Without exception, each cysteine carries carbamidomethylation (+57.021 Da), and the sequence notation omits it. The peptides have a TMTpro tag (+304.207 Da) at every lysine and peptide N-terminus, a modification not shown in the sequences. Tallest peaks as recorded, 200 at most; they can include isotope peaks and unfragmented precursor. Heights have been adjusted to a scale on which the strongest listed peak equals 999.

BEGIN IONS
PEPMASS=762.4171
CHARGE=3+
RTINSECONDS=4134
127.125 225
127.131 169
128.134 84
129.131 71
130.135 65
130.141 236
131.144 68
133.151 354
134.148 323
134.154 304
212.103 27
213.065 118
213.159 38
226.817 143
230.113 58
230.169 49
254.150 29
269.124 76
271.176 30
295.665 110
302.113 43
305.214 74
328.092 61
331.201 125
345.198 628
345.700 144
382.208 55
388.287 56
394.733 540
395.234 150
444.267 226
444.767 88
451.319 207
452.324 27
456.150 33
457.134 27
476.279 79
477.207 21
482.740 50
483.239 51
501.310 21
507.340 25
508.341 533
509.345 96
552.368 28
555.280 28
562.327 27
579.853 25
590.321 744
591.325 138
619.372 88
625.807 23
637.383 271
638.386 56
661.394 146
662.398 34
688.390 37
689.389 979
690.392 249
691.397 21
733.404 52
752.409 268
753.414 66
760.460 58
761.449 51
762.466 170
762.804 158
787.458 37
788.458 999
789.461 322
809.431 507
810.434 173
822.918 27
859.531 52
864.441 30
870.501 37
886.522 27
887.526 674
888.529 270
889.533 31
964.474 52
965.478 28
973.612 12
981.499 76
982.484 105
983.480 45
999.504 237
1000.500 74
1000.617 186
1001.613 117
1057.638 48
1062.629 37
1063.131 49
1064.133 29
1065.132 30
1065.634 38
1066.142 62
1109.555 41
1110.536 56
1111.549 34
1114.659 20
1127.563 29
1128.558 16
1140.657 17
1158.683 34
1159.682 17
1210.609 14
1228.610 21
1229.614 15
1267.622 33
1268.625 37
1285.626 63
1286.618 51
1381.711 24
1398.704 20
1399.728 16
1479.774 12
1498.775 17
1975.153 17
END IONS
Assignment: GNNVVVLGTQW[Trp->Kynurenin]GDEGK - very likely
Molecular formula: C87[13C]14H163N23[15N]4O32
Calculated mass: 2284.2309 Da
Precursor error: -0.6 ppm
Share of listed intensity explained: 72%
Cleavages seen: 14 of 15
Order taken from the database: G1-N2
Peak labels: 127.125 (reporter ion) | 127.131 (reporter ion) | 128.134 (reporter ion) | 129.131 (reporter ion) | 130.135 (reporter ion) | 130.141 (reporter ion) | 131.144 (reporter ion) | 133.151 (reporter ion) | 134.148 (reporter ion) | 134.154 (reporter ion) | 212.103 (internal-TQ-H2O) | 213.159 (internal-VL) | 230.113 (internal-TQ) | 305.214 (cleaved tag) | 451.319 (y1) | 452.324 (y1 isotope) | 476.279 (b2) | 477.207 (internal-GTQW[Trp->Kynurenin]) | 508.341 (y2) | 509.345 (y2 isotope) | 555.280 (y7-H2O++) | 562.327 (a3) | 590.321 (b3) | 591.325 (b3 isotope) | 619.372 (y3-H2O) | 637.383 (y3) | 638.386 (y3 isotope) | 661.394 (a4) | 662.398 (a4 isotope) | 689.389 (b4) | 690.392 (b4 isotope) | 691.397 (b4 2nd isotope) | 752.409 (y4) | 753.414 (y4 isotope) | 760.460 (a5) | 788.458 (b5) | 789.461 (b5 isotope) | 809.431 (y5) | 810.434 (y5 isotope) | 859.531 (a6) | 870.501 (b6-NH3) | 887.526 (b6) | 888.529 (b6 isotope) | 889.533 (b6 2nd isotope) | 981.499 (y6-H2O) | 982.484 (y6-NH3) | 983.480 (y6-NH3 isotope) | 999.504 (y6) | 1000.500 (y6 isotope) | 1000.617 (b7) | 1001.613 (b7 isotope) | 1057.638 (b8) | 1109.555 (y7-H2O) | 1110.536 (y7-NH3) | 1111.549 (y7-NH3 isotope) | 1127.563 (y7) | 1128.558 (y7 isotope) | 1158.683 (b9) | 1159.682 (b9 isotope) | 1210.609 (y8-H2O) | 1228.610 (y8) | 1229.614 (y8 isotope) | 1267.622 (y9-H2O) | 1268.625 (y9-H2O isotope) | 1285.626 (y9) | 1479.774 (y11-H2O)

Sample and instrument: The protease used was trypsin. For these measurements the instrument was Orbitrap Fusion Lumos.